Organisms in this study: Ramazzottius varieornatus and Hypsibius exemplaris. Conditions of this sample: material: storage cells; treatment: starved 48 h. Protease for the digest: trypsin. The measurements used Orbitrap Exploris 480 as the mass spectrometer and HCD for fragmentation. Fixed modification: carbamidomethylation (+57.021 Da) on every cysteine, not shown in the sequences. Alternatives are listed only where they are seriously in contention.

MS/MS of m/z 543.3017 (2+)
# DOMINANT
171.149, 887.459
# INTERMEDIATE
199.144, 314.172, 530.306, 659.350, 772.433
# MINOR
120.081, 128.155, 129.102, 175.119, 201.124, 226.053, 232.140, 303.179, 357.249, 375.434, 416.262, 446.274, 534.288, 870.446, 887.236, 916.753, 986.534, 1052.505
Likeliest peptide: VVDIENLAGR, 99%
Chemical formula: C46H80N14O16 | Theoretical neutral mass: 1084.5877 Da | Error: +1.1 ppm | Backbone bonds with an ion: 9 of 9 | Observed mass: 1084.589 Da
Assignments: 887.459 y8 | 171.149 a2 | 659.350 y6 | 199.144 b2 | 314.172 b3 | 772.433 y7 | 530.306 y5 | 986.534 y9 | 303.179 y3 | 232.140 y2 | 175.119 y1 | 416.262 y4